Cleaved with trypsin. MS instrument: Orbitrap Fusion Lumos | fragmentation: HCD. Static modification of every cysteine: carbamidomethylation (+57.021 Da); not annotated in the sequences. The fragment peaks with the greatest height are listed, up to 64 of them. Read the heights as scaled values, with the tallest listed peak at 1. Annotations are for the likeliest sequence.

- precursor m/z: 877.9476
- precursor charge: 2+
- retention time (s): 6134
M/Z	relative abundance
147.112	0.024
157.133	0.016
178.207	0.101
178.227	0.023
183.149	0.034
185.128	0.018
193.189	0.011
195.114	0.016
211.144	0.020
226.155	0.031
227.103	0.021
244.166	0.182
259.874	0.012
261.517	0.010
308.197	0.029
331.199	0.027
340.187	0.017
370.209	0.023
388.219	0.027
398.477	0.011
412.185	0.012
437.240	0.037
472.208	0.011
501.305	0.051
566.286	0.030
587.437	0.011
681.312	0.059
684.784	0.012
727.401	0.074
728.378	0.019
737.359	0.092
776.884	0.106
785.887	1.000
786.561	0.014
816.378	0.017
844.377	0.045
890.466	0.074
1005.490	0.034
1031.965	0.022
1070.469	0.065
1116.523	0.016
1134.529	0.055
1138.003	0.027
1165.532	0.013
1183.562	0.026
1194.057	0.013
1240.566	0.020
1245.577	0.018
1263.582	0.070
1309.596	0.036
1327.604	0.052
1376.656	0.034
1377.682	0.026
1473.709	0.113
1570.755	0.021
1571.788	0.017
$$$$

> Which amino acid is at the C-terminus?
It is lysine (K).

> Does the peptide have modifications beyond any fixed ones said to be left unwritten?
No, none to report.

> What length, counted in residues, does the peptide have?
Its length is 16 residues.

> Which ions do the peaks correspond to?
| m/z | ion |
|---|---|
| 147.11 | y(1) |
| 244.17 | y(2) |
| 331.20 | y(3) |
| 388.22 | y(4) |
| 501.31 | y(5) |
| 727.40 | y(7) |
| 890.47 | y(8) |
| 1005.49 | y(9) |
| 1134.53 | y(10) |
| 1263.58 | y(11) |
| 1376.66 | y(12) |
| 1473.71 | y(13) |
| 737.36 | y(13)^2 |
| 1570.76 | y(14) |
| 785.89 | y(14)^2 |
| 185.13 | b(2) |
| 226.16 | y(2)-H2O |
| 370.21 | y(4)-H2O |
| 1116.52 | y(10)-H2O |
| 1245.58 | y(11)-H2O |
| 776.88 | y(14)-H2O^2 |
| 157.13 | a(2) |
| 183.15 | internal PL-CO |
| 195.11 | internal PP |
| 211.14 | internal PL |
| 227.10 | internal PE |
| 308.20 | internal PPL |
| 340.19 | internal PLE |
| 437.24 | internal PPLE |
| 566.29 | internal PPLEE |
| 681.31 | internal PPLEED |

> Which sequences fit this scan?
LAPPLEEDYPELGSPK
Estimated confidence: near certain

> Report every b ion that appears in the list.
b2.

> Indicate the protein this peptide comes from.
Serpin family F member 2 (SERPINF2, F7BTD3), residues 579 to 594 (not unique: other genes encoding it, 1).

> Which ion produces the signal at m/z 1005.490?
The m/z 1005.490 peak is y(9), meaning the last 9 residues (DYPELGSPK), charge 1+.

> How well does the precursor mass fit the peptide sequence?
Theoretical m/z 877.9460; mass error +1.8 ppm.